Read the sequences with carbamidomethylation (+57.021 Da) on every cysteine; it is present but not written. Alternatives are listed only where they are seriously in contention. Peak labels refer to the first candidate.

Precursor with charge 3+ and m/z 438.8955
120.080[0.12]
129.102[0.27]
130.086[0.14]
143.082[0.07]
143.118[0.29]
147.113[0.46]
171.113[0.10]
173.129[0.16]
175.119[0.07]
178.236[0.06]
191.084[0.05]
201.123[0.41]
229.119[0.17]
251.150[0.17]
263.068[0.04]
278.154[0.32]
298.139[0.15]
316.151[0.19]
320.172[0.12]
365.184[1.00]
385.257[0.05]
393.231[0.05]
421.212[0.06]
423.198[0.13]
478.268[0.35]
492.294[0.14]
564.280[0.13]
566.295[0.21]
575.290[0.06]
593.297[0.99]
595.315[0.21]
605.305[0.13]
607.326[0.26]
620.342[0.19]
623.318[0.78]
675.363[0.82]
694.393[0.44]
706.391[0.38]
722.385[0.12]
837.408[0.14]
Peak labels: 129.102 -> y1-H2O, 130.086 -> y1-NH3, 147.113 -> y1, 173.129 -> a2, 201.123 -> b2, 229.119 -> internal LD, 251.150 -> internal LH, 278.154 -> y2, 298.139 -> internal DLS-H2O, 316.151 -> internal DLS, 320.172 -> b3-H2O, 365.184 -> y3, 423.198 -> internal HLDG, 478.268 -> y4, 566.295 -> b5, 575.290 -> y5-H2O, 593.297 -> y5, 605.305 -> b6-H2O, 623.318 -> b6, 694.393 -> a7, 722.385 -> b7, 837.408 -> b8
Best candidate: SLHLDGVDLSMK
Certainty: 99%
Mods: none
Chemical formula: C56H95N15O19S
Precursor error: -0.2 ppm
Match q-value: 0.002
Protein: Maternal protein tudor-like isoform X1 (LOC113498000, A0A7E5VZE7)
Protein positions: 1590-1601
Protein's organism: Trichoplusia ni
Measured neutral mass: 1313.665 Da
Residues whose order the peaks leave open: S1-L2, H3-D5

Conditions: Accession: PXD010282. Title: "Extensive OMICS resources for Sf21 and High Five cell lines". Organisms in this study: Spodoptera frugiperda and Trichoplusia ni. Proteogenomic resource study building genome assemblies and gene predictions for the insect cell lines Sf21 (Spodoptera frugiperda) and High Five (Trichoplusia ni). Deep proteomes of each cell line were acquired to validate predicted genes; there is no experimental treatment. Experimental condition: strain: High Five; material: cells; extract: tryptic peptides, high pH reversed-phase prefractionated; method: MaxQuant Andromeda peak list, HCD FTMS. Peptides were produced with trypsin as the protease. Where isotope peaks gave a fragment's charge, it was converted to its singly charged m/z.